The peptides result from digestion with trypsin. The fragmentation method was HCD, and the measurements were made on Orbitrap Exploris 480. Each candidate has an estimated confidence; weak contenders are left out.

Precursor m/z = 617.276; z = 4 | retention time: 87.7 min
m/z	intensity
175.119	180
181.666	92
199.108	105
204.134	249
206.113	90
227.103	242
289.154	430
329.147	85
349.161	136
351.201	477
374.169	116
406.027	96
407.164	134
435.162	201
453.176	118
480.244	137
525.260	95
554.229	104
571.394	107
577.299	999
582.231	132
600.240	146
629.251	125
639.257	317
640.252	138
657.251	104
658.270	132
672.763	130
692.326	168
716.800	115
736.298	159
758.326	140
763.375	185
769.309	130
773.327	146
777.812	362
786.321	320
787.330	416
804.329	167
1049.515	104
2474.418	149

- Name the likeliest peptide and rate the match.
  EGEHFGFPYC(+57.02)HAGTIADPEFGK
Posterior probability: 0.99
Also possible: none

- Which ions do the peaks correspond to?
  * 204.134 = y2
* 351.201 = y3
* 480.244 = y4
* 577.299 = y5
* 289.154 = y5^2
* 692.326 = y6
* 763.375 = y7
* 453.176 = b4
* 600.240 = b5
* 657.251 = b6
* 804.329 = b7
* 716.800 = b12^2
* 435.162 = b4-18
* 582.231 = b5-18
* 639.257 = b6-18
* 786.321 = b7-18
* 736.298 = b13-18^2
* 199.108 = int PE-28
* 227.103 = int PE
* 374.169 = int PEF
* 629.251 = int PYC(+57.02)HA

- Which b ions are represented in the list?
  b4, b5, b6, b7 and b12.

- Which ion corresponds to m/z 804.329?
  You are looking at b7 at m/z 804.329, which corresponds to the first 7 residues (EGEHFGF), charge 1+.

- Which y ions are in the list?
  y2, y3, y4, y5, y6 and y7.

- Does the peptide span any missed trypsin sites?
  No missed sites.